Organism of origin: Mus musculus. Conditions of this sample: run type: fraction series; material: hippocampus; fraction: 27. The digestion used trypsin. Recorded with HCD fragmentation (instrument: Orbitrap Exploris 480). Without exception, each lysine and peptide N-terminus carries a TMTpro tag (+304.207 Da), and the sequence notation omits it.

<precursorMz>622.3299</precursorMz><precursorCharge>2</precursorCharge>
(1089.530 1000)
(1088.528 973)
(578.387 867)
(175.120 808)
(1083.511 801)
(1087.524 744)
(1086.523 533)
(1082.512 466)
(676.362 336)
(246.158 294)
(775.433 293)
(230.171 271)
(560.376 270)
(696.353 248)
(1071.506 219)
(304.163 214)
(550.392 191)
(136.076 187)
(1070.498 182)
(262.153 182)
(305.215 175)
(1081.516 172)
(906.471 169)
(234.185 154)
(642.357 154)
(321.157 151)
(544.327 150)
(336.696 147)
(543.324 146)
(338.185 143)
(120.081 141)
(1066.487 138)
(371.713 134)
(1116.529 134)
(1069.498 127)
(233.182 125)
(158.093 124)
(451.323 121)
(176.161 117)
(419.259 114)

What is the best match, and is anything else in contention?
NEQVMYR
Estimated confidence: very high

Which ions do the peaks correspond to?
y1 +R 175.120; y2 +Y 338.185; y5 +QVM 696.353; b1 +N 419.259; b3 +EQ 676.362; b4 +V 775.433; b5 +M 906.471; y1-NH3 158.093; y2-NH3 321.157; immonium Y 136.076; whole tag 305.215

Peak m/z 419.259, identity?
The signal at m/z 419.259 corresponds to b1, namely the first residue (N), charge 1+.